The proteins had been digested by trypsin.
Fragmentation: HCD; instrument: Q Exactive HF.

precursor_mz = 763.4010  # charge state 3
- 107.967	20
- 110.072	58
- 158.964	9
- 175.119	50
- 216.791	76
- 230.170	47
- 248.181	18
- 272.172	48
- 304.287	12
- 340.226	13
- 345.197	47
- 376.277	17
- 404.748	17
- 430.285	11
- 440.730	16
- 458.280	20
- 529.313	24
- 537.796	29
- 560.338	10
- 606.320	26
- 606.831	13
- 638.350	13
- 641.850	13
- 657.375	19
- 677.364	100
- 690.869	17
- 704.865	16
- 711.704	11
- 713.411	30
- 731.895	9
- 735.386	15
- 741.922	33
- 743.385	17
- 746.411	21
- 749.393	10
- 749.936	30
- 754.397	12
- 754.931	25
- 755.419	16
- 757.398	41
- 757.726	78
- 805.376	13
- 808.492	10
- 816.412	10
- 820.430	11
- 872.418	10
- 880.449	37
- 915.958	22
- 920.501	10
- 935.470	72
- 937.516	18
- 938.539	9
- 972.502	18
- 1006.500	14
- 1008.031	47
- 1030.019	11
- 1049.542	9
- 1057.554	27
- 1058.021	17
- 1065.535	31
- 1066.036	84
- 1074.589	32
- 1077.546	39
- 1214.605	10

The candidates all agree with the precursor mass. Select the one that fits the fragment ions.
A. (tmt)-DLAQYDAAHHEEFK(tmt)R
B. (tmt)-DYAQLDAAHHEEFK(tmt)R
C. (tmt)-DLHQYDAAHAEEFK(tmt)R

A
Matches (b and y ions) = 25 for A, 19 for B and 11 for C.

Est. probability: 99%
Annotated peaks: imm H 110.07; y1 175.12; whole tag 230.17; y3 2+ 340.23; b1 345.20; y4 2+ 404.75; a2 430.29; b2 458.28; b3 529.31; y6 2+ 537.80; y7 2+ 606.32; y8 2+ 641.85; b4 657.38; y9 2+ 677.36; prec-H2O 3+ 757.40; prec-NH3 3+ 757.73; b12 2+ 805.38; y4 808.49; y11 2+ 816.41; b5 820.43; y12 2+ 880.45; y13 2+ 915.96; y5-NH3 920.50; b6 935.47; y5 937.52; y14 2+ 972.50; b7 1006.50; a8 1049.54; b14 2+ 1057.55; y6 1074.59; b8 1077.55; b9 1214.61